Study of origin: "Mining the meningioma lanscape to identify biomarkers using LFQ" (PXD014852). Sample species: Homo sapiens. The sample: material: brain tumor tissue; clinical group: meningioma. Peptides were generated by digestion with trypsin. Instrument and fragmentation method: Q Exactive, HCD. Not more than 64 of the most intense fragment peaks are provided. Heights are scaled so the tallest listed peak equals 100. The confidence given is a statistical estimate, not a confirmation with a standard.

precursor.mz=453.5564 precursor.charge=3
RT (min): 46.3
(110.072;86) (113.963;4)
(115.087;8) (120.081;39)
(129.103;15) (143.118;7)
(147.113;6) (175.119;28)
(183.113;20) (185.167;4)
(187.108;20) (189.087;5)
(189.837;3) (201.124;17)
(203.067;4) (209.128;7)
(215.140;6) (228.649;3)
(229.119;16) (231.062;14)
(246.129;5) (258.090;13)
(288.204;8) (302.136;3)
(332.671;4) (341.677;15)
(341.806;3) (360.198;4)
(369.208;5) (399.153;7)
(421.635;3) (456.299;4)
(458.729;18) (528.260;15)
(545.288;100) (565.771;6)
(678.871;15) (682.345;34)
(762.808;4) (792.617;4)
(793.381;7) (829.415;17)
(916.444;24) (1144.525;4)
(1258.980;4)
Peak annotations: 175.119 y1 +R; 288.204 y2 +I; 545.288 y4 +PC[Carbamidomethyl]; 682.345 y5 +H; 341.677 y5++; 829.415 y6 +F; 916.444 y7 +S; 458.729 y7++; 565.771 y9++ +DV; 229.119 b2 +LD; 528.260 y4-NH3; 201.124 a2; 187.108 internal VS; 203.067 internal DD-CO; 231.062 internal DD; 258.090 internal PC[Carbamidomethyl]; 302.136 internal DVS; 110.072 immonium H; 120.081 immonium F
Rank 1: LDDVSFHPC[Carbamidomethyl]IR
How sure: 99%
Modifications: carbamidomethylation on C9; Molecular formula: C59H91N17O18S; Calculated monoisotopic mass: 1357.6449 Da; Precursor mass error: +1.8 ppm; Bonds covered: 7 of 10; Protein's organism: Homo sapiens; Precursor neutral mass: 1357.647 Da; Peptide ends: one end was not made by the enzyme; Residues whose order the peaks leave open: L1-D2, D3-V4, P8-C9